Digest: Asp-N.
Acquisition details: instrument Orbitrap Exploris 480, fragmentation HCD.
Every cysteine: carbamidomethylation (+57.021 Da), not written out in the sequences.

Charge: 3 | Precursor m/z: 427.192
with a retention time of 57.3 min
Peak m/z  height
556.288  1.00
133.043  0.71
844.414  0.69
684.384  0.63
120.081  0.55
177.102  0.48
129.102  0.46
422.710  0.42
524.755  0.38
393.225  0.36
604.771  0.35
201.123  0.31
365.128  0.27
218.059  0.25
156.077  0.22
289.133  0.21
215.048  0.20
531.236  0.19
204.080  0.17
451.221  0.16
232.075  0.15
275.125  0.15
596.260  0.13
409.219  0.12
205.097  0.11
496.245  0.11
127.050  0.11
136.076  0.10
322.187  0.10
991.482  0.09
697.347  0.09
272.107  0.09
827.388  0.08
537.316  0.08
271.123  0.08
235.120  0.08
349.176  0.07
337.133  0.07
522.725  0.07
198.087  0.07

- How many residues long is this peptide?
  Its length is 10 residues.

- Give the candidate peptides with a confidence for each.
  ACGFCKYARF (prob. 0.90)

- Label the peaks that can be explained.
  y2 +RF	322.187
y3 +A	393.225
y4 +Y	556.288
y5 +K	684.384
y6 +C	844.414
y6 2+	422.710
y7 +F	991.482
y7 2+	496.245
y8 2+ +G	524.755
y9 2+ +C	604.771
b2 +AC	232.075
y6-NH3	827.388
y9-NH3 2+	596.260
a2	204.080
int(GF-CO)	177.102
int(GF)	205.097
int(CG)	218.059
int(CK)	289.133
int(CGF)	365.128
F immonium	120.081
C(cam) immonium	133.043
Y immonium	136.076